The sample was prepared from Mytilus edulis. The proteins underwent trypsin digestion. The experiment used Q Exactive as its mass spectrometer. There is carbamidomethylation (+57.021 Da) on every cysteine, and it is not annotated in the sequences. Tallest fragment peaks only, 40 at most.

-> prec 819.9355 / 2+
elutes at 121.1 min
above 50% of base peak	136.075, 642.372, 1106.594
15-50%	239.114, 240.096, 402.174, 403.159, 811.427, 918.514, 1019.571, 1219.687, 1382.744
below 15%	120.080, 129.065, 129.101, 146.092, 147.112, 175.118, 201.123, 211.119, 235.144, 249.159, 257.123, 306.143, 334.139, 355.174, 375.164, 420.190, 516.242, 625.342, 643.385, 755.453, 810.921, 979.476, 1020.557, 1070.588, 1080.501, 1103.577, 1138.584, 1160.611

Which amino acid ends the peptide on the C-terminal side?
Arginine (R)

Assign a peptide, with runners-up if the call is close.
QQYLSTYLPWAIR
Chance of being right: 99%

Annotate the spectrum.
immonium Y	136.075
y1	175.118
LS internal	201.123
b2-H2O	239.114
b2-NH3	240.096
b2	257.123
PWA internal	355.174
b3-H2O	402.174
b3-NH3	403.159
b3	420.190
b4-NH3	516.242
y5-NH3	625.342
y5	642.372
y6	755.453
prec-H2O²⁺	810.921
prec-NH3²⁺	811.427
y7	918.514
b8-H2O	979.476
y8	1019.571
y9	1106.594
y10	1219.687
y11	1382.744

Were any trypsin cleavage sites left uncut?
Count: 0.

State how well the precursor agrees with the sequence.
theoretical_mz=819.9356; error=-0.1 ppm.

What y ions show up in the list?
y1, y5, y6, y7, y8, y9, y10 and y11.